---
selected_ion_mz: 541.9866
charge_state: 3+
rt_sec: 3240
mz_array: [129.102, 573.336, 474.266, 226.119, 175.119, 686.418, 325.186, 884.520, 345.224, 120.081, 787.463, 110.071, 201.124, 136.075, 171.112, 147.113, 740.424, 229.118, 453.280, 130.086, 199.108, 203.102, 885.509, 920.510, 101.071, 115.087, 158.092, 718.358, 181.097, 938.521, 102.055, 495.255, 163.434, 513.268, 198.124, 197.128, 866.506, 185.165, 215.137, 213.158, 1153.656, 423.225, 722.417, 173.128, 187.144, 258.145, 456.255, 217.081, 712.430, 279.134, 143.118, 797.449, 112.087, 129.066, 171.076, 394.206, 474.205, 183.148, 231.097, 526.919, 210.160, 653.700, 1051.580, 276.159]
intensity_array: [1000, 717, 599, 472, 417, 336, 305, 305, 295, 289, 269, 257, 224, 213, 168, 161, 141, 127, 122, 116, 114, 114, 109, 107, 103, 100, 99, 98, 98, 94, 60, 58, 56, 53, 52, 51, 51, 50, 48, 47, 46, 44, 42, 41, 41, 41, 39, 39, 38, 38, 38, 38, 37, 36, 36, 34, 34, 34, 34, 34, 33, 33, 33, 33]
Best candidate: KVPQVSTPTLVEVAR, very strong, 99%
Modifications: none
Theoretical neutral mass: 1622.9356 Da
Mass error: +1.5 ppm
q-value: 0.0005
Assigned peaks:
m/z 573.336: y5
m/z 474.266: y4
m/z 226.119: int PQ
m/z 175.119: y1
m/z 686.418: y6
m/z 325.186: int VPQ
m/z 884.520: y8
m/z 345.224: y3
m/z 787.463: y7
m/z 201.124: int VE-CO
m/z 171.112: int VA
m/z 740.424: b7
m/z 229.118: int VE
m/z 453.280: b4
m/z 199.108: int TP
m/z 920.510: b9-H2O
m/z 101.071: imm. Q
m/z 158.092: y1-NH3
m/z 181.097: int TP-H2O
m/z 938.521: b9
m/z 102.055: imm. E
m/z 513.268: int PQVST
m/z 198.124: int PQ-CO
m/z 197.128: int VP
m/z 866.506: y8-H2O
m/z 185.165: int LV-CO
m/z 215.137: int TL
m/z 213.158: int LV
m/z 1153.656: y11-H2O
m/z 722.417: b7-H2O
m/z 187.144: int TL-CO
m/z 456.255: y4-H2O
m/z 712.430: a7
m/z 143.118: int VA-CO
m/z 112.087: imm. R-NH3
m/z 210.160: b2-H2O

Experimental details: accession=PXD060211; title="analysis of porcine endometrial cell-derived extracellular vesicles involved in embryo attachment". Sample source (organism): Sus scrofa domesticus. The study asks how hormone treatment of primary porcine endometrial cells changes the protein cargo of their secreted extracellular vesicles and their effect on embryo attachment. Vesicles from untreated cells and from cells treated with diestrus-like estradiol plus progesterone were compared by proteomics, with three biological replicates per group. Sample details: strain: primary endometrial cells; material: extracellular vesicles from cell culture medium; medium: DMEM without fetal bovine serum. The peptides result from digestion with trypsin. The mass spectrometer was Q Exactive.